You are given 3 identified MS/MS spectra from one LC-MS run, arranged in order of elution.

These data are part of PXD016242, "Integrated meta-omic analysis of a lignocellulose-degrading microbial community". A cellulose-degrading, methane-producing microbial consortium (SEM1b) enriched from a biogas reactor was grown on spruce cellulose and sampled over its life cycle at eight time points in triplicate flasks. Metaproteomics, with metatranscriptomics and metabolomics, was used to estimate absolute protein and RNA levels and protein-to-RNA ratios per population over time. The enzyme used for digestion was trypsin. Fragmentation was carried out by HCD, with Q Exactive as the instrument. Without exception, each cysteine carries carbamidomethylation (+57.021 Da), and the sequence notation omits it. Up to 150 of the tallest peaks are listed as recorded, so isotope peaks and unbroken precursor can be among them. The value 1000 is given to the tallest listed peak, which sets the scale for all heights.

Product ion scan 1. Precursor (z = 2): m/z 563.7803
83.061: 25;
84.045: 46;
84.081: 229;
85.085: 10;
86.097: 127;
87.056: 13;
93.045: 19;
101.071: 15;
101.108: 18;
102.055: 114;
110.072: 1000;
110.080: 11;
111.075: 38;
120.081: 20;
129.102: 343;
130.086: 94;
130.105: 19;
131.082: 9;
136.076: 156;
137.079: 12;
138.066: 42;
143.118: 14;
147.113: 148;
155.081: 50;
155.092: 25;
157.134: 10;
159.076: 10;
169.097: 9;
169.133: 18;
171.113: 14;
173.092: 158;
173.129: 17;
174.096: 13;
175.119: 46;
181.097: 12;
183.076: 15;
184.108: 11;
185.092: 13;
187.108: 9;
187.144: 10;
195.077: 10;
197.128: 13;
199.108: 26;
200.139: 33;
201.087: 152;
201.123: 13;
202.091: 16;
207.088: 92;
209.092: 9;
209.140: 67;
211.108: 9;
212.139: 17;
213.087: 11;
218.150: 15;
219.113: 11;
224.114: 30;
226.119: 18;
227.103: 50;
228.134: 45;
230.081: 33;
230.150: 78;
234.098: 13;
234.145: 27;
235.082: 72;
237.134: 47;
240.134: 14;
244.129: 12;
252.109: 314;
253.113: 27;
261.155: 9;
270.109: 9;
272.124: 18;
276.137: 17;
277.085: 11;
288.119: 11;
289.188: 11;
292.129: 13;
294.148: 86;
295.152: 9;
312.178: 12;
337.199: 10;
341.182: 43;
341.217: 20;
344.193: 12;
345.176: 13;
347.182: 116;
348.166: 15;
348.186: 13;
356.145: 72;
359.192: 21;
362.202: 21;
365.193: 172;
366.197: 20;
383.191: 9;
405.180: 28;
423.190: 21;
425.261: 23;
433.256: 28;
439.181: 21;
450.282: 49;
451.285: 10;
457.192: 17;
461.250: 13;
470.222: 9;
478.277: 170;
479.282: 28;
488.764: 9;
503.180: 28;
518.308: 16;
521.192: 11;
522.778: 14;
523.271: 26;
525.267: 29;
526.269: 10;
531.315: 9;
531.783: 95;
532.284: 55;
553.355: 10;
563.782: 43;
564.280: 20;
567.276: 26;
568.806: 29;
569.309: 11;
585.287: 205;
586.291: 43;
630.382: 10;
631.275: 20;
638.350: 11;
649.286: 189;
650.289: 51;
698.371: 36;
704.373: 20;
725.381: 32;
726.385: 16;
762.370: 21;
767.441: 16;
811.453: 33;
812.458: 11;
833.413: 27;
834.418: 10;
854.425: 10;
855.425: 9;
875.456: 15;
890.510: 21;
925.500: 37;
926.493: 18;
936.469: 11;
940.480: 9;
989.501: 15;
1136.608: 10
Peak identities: 147.113: y1 +K | 294.148: y2 +M[Oxidation] | 423.190: y3 +E | 649.286: y5 +PE | 762.370: y6 +I | 875.456: y7 +L | 989.501: y8 +N | 252.109: b2 +HN | 365.193: b3 +L | 478.277: b4 +I | 704.373: b6 +PE | 833.413: b7 +E | 129.102: y1-H2O | 130.086: y1-NH3 | 230.150: y2-CH4SO | 276.137: y2-H2O | 359.192: y3-CH4SO | 405.180: y3-H2O | 585.287: y5-CH4SO | 631.275: y5-H2O | 698.371: y6-CH4SO | 811.453: y7-CH4SO | 925.500: y8-CH4SO | 234.098: b2-H2O | 235.082: b2-NH3 | 347.182: b3-H2O | 348.166: b3-NH3 | 461.250: b4-NH3 | 224.114: a2 | 337.199: a3 | 450.282: a4 | 531.783: prec-CH4SO(2+) | 563.782: prec(2+) | 199.108: int PE-CO | 200.139: int NL-CO | 209.092: int PE-H2O | 227.103: int PE | 228.134: int NL | 277.085: int EM[Oxidation] | 341.217: int NLI | 356.145: int PEE | 503.180: int PEEM[Oxidation] | 84.045: immonium E-H2O | 84.081: immonium K-NH3 | 86.097: immonium L/I | 87.056: immonium N | 101.108: immonium K | 102.055: immonium E | 110.072: immonium H | 85.085: immonium K-NH3 isotope | 111.075: immonium H isotope | 130.105: y1-H2O isotope | 253.113: b2 isotope | 295.152: y2 isotope | 348.186: b3-H2O isotope | 366.197: b3 isotope | 451.285: a4 isotope | 479.282: b4 isotope | 532.284: prec-CH4SO(2+) isotope | 564.280: prec(2+) isotope | 586.291: y5-CH4SO isotope | 650.289: y5 isotope | 812.458: y7-CH4SO isotope | 834.418: b7 isotope
Likeliest peptide: HNLIPEEM[Oxidation]K (99%)
PTMs: oxidation on M8

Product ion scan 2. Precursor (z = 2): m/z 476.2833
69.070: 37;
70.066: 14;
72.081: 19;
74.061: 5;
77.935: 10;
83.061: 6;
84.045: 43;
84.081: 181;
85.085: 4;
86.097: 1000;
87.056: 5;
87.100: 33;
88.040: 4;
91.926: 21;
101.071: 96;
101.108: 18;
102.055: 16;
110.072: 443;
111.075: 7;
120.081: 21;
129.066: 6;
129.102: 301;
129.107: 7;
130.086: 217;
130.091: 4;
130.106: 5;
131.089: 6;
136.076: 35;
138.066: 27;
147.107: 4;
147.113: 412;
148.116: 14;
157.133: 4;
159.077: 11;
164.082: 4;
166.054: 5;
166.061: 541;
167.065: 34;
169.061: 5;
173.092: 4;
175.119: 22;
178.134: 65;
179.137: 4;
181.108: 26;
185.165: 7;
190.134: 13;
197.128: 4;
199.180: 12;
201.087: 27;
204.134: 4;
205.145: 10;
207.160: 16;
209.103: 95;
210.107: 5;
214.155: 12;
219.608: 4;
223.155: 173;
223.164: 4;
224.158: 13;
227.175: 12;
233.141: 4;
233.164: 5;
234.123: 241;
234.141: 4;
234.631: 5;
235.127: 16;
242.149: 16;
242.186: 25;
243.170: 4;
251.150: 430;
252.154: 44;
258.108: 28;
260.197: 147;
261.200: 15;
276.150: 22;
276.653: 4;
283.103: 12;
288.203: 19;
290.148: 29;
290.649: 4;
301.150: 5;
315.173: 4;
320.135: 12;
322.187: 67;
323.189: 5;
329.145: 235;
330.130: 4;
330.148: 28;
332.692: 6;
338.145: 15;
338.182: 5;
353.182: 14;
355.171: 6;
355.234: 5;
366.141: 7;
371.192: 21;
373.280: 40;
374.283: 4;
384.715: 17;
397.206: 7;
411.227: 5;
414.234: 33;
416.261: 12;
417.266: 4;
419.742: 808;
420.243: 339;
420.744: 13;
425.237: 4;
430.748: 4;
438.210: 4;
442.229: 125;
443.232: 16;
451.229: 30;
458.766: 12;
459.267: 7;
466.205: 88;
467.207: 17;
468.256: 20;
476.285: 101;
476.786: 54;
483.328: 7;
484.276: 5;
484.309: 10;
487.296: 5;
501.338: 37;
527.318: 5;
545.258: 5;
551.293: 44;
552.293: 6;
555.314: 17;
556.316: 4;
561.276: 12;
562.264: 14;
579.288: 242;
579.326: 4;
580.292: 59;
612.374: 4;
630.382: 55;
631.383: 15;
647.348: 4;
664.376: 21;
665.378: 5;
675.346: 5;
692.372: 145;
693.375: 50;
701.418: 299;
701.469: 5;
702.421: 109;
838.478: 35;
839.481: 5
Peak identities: 147.113: y1 +K | 260.197: y2 +I | 373.280: y3 +I | 501.338: y4 +Q | 630.382: y5 +E | 701.418: y6 +A | 838.478: y7 +H | 419.742: y7(2+) | 251.150: b2 +IH | 322.187: b3 +A | 451.229: b4 +E | 579.288: b5 +Q | 290.148: b5(2+) | 692.372: b6 +I | 129.102: y1-H2O | 130.086: y1-NH3 | 242.186: y2-H2O | 243.170: y2-NH3 | 483.328: y4-H2O | 484.309: y4-NH3 | 612.374: y5-H2O | 411.227: y7-NH3(2+) | 233.141: b2-H2O | 561.276: b5-H2O | 562.264: b5-NH3 | 675.346: b6-NH3 | 223.155: a2 | 551.293: a5 | 664.376: a6 | 476.285: prec(2+) | 173.092: int AE-CO | 181.108: int HA-CO | 199.180: int II-CO | 201.087: int AE | 209.103: int HA | 214.155: int QI-CO | 227.175: int II | 242.149: int QI | 258.108: int EQ | 320.135: int HAE-H2O | 329.145: int AEQ | 338.145: int HAE | 353.182: int EQI-H2O | 355.234: int QII | 371.192: int EQI | 442.229: int AEQI | 466.205: int HAEQ | 484.276: int EQII | 84.045: immonium E-H2O | 84.081: immonium K-NH3 | 86.097: immonium L/I | 101.071: immonium Q | 101.108: immonium K | 102.055: immonium E | 110.072: immonium H | 85.085: immonium K-NH3 isotope | 87.100: immonium L/I isotope | 111.075: immonium H isotope | 131.089: y1-NH3 isotope | 148.116: y1 isotope | 210.107: int HA isotope | 224.158: a2 isotope | 252.154: b2 isotope | 261.200: y2 isotope | 290.649: b5(2+) isotope | 323.189: b3 isotope | 330.148: int AEQ isotope | 374.283: y3 isotope | 420.243: y7(2+) isotope | 420.744: y7(2+) 2nd isotope | 443.232: int AEQI isotope | 467.207: int HAEQ isotope | 476.786: prec(2+) isotope | 552.293: a5 isotope | 580.292: b5 isotope | 631.383: y5 isotope | 665.378: a6 isotope | 693.375: b6 isotope | 702.421: y6 isotope | 839.481: y7 isotope
Likeliest peptide: IHAEQIIK (99%)
PTMs: none

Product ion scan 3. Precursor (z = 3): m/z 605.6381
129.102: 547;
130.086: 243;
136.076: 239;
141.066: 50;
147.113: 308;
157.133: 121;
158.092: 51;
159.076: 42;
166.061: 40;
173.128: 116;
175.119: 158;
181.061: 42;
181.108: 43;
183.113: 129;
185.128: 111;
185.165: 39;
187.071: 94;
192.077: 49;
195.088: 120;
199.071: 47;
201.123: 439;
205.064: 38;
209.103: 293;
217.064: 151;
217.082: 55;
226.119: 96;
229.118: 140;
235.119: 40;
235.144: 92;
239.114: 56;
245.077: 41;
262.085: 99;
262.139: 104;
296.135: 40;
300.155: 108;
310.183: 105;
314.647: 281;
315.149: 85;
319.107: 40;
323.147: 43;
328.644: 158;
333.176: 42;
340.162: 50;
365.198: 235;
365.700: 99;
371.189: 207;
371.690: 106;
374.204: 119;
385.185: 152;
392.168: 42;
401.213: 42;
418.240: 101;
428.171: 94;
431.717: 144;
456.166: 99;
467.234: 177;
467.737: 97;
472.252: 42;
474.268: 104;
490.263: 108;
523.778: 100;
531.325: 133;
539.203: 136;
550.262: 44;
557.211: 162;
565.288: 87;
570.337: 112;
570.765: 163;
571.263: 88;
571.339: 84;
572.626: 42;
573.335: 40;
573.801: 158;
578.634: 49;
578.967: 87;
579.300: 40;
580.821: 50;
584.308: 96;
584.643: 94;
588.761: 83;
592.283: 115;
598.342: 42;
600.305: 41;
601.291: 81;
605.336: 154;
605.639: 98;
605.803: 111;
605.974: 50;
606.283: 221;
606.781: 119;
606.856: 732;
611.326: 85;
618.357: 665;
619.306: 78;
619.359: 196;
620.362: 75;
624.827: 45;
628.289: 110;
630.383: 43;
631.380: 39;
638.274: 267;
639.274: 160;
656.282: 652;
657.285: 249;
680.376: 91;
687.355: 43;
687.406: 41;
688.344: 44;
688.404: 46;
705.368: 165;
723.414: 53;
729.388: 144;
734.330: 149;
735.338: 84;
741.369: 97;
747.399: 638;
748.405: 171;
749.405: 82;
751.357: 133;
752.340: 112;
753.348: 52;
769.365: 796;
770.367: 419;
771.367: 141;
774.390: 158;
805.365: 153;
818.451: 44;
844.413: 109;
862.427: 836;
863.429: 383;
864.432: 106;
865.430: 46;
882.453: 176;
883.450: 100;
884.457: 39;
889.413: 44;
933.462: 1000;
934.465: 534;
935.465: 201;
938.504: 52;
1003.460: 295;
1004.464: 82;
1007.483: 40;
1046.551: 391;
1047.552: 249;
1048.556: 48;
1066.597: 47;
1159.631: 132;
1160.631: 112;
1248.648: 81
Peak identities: 147.113: y1 +K | 262.139: y2 +D | 418.240: y3 +R | 531.325: y4 +L | 618.357: y5 +S | 747.399: y6 +E | 374.204: y6(2+) | 862.427: y7 +D | 431.717: y7(2+) | 933.462: y8 +A | 467.234: y8(2+) | 1046.551: y9 +L | 523.778: y9(2+) | 1159.631: y10 +I | 680.376: y12(2+) +TV | 262.085: b2 +M[Oxidation]N | 319.107: b3 +G | 456.166: b4 +H | 557.211: b5 +T | 656.282: b6 +V | 328.644: b6(2+) | 769.365: b7 +I | 385.185: b7(2+) | 882.453: b8 +L | 129.102: y1-H2O | 130.086: y1-NH3 | 401.213: y3-NH3 | 729.388: y6-H2O | 365.198: y6-H2O(2+) | 844.413: y7-H2O | 392.168: b4-CH4SO | 539.203: b5-H2O | 592.283: b6-CH4SO | 638.274: b6-H2O | 705.368: b7-CH4SO | 751.357: b7-H2O | 752.340: b7-NH3 | 818.451: b8-CH4SO | 428.171: a4 | 628.289: a6 | 741.369: a7 | 584.308: prec-CH4SO(3+) | 605.639: prec(3+) | 157.133: int LA-CO | 159.076: int AD-CO | 173.128: int TV-CO | 183.113: int TV-H2O | 185.128: int LA | 187.071: int AD | 195.088: int GH | 199.071: int ES-H2O | 201.123: int TV | 217.082: int ES | 239.114: int HT | 245.077: int DE | 296.135: int GHT | 300.155: int LAD | 472.252: int SLRD | 365.700: y6-H2O(2+) isotope | 467.737: y8(2+) isotope | 584.643: prec-CH4SO(3+) isotope | 605.974: prec(3+) isotope | 619.359: y5 isotope | 620.362: y5 2nd isotope | 639.274: b6-H2O isotope | 657.285: b6 isotope | 748.405: y6 isotope | 749.405: y6 2nd isotope | 753.348: b7-NH3 isotope | 770.367: b7 isotope | 771.367: b7 2nd isotope | 863.429: y7 isotope | 864.432: y7 2nd isotope | 865.430: y7 3rd isotope | 883.450: b8 isotope | 884.457: b8 2nd isotope | 934.465: y8 isotope | 935.465: y8 2nd isotope | 1047.552: y9 isotope | 1048.556: y9 2nd isotope | 1160.631: y10 isotope
Likeliest peptide: M[Oxidation]NGHTVILADESLRDK (90%)
PTMs: oxidation on M1